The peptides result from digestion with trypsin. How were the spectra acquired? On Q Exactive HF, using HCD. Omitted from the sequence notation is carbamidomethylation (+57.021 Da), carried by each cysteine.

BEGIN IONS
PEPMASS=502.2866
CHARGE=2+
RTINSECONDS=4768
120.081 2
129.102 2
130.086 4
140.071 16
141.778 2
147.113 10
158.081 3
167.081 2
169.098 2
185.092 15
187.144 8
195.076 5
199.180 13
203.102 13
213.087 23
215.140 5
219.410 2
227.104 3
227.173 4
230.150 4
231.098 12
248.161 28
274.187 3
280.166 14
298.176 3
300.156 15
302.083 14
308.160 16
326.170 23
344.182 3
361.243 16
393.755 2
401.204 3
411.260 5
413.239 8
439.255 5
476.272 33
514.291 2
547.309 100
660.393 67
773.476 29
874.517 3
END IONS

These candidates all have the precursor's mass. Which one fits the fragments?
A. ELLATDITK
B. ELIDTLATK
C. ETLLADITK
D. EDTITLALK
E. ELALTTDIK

C

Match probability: 99%
Peak labels:
- y1 +K, 147.113
- y2 +T, 248.161
- y3 +I, 361.243
- y4 +D, 476.272
- y5 +A, 547.309
- y6 +L, 660.393
- y7 +L, 773.476
- y8 +T, 874.517
- b2 +ET, 231.098
- b3 +L, 344.182
- y1-H2O, 129.102
- y1-NH3, 130.086
- y2-H2O, 230.150
- b2-H2O, 213.087
- b3-H2O, 326.170
- b4-H2O, 439.255
- a2, 203.102
- internal TL-CO, 187.144
- internal LL-CO, 199.180
- internal TL, 215.140
- internal LL, 227.173
- internal LAD, 300.156
- internal ADIT, 401.204
- internal LLAD, 413.239